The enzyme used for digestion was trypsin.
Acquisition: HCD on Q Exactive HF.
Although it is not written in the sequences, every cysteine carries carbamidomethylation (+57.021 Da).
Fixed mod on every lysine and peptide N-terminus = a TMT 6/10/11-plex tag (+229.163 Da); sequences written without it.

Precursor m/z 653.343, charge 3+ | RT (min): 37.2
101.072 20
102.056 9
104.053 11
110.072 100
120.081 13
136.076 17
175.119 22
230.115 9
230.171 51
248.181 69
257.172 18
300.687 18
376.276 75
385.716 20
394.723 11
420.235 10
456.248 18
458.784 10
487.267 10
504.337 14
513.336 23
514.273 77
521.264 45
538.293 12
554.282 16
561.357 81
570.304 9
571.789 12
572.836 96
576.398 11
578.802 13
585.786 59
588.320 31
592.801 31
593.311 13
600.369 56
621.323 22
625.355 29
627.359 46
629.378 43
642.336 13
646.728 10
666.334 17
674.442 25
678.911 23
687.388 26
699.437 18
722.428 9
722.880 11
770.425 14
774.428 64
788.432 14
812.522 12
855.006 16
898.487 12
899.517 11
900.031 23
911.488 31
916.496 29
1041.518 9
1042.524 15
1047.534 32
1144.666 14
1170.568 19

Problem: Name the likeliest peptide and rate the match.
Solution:
* DAATVTQMHFLPGQGR, 99%

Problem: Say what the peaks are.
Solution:
Q immonium: 101.072
M immonium: 104.053
H immonium: 110.072
F immonium: 120.081
y1: 175.119
internal TQ: 230.115
tag ion: 230.171
y8++: 456.248
b3: 487.267
y5: 514.273
b4-H2O: 570.304
b4: 588.320
b9++: 592.801
y6: 627.359
b10++: 666.334
b5: 687.388
b11++: 722.880
b6-H2O: 770.425
y7: 774.428
b6: 788.432
b7-H2O: 898.487
y8: 911.488
b7: 916.496
y9: 1042.524
b8: 1047.534

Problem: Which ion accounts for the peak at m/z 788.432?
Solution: That's b6 at m/z 788.432, in other words the first 6 residues (DAATVT), charge 1+.

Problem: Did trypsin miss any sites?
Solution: Zero missed sites.

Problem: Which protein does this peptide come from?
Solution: Lethal(2) giant larvae protein homolog 1 (Llgl1, Q8K4K5), residues 74 to 89.